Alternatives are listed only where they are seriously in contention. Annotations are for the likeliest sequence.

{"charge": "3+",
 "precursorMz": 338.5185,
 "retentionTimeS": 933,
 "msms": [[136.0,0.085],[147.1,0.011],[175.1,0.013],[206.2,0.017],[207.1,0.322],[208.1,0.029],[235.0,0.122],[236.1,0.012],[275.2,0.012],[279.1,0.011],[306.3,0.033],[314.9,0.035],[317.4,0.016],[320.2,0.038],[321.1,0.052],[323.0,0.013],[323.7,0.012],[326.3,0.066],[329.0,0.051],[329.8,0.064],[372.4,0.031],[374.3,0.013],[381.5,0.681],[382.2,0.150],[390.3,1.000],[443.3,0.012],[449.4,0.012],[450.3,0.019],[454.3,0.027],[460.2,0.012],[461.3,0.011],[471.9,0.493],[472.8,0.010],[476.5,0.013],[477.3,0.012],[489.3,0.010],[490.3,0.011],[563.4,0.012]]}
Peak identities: 136.0 (Y immonium) | 207.1 (a2+) | 235.0 (b2+) | 314.9 (y7+++) | 326.3 (y5++) | 382.2 (y6-NH3++) | 390.3 (y6++) | 471.9 (y7++)
Best match: AYQNYVKK - firm
Modifications: none
Molecular formula: C47H72N12O13
Precursor error: -0.5 ppm
Matched intensity: 64%
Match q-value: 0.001
Stretches of unproven order: N4-K8

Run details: Enzymatic digestion was performed using trypsin. Acquisition details: instrument LTQ Orbitrap Velos, fragmentation CID. Fragment masses are of low resolution, good to about 0.5 m/z.